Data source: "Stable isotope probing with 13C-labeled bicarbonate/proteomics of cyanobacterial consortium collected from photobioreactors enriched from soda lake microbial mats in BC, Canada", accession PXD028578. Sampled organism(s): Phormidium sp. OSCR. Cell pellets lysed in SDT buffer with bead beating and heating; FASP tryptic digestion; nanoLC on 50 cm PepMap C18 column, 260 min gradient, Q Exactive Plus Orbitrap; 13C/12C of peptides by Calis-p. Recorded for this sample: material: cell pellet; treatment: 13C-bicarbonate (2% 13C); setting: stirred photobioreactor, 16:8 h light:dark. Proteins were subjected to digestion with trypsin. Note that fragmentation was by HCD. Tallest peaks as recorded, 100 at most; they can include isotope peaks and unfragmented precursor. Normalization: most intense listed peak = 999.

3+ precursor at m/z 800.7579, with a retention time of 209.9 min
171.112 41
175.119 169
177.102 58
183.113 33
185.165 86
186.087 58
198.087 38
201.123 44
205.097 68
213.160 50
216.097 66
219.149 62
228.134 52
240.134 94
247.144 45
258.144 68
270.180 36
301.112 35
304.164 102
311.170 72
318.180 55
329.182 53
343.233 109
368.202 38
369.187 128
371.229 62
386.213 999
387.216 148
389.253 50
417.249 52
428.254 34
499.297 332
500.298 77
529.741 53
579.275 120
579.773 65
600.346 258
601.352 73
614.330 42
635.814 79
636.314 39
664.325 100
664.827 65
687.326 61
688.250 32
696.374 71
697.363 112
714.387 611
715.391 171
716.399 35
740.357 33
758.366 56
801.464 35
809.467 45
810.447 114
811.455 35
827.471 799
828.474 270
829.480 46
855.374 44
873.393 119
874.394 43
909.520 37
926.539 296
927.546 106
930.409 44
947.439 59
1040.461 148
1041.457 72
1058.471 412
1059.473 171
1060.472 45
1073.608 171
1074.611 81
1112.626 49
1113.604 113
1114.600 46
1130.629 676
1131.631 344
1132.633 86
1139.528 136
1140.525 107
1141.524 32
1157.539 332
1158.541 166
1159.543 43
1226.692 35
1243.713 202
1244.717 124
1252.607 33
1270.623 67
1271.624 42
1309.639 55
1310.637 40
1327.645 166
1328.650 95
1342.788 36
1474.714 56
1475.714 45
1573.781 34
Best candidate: LSGLGGSDADGRVVGFVINSLPNR
Match probability: 98%
Alternatives: none in contention
PTMs: none | Molecular formula: C103H170N32O34 | Precursor mass error: -1.6 ppm | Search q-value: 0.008 | Order not shown by the fragments: L1-S2, G6-D8, R12-S20, P22-N23
Annotation: y3 (386.213) | y4 (499.297) | y1 (175.119) | y3 M+1 (387.216) | y3-NH3 (369.187) | b10 (873.393) | a4 (343.233) | int VGF (304.164) | b3-H2O (240.134) | y4 M+1 (500.298) | b3 (258.144) | b4 (371.229) | b8 (687.326) | b9 (758.366) | int GLG (228.134) | int GFVI (417.249) | b2 (201.123) | b10-H2O (855.374) | b11 (930.409) | b10 M+1 (874.394) | y3-H2O (368.202) | b5 (428.254) | b2-H2O (183.113) | b9-H2O (740.357)